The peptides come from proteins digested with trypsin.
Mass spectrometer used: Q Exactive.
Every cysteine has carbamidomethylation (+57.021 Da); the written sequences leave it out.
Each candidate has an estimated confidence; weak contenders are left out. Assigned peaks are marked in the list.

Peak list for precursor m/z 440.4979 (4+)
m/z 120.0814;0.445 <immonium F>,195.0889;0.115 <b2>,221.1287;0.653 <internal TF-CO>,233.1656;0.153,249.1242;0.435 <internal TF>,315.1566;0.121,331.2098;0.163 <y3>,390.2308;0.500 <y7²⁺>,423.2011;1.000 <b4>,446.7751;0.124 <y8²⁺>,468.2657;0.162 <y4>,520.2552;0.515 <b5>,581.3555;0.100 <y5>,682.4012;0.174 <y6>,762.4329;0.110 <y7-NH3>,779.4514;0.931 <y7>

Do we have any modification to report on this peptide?
The answer is no.

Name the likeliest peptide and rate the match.
HGIDPVTFLPTIHGVR (confident)

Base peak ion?
m/z 423.2011 is b4: the first 4 residues (HGID), charge 1+.

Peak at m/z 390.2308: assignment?
m/z 390.2308 represents y7²⁺, namely the last 7 residues (PTIHGVR), charge 2+.

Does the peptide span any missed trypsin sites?
Zero.

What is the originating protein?
Hydrolase, haloacid dehalogenase-like family (BruAb1_0873, Q57DP5), residues 40 to 55.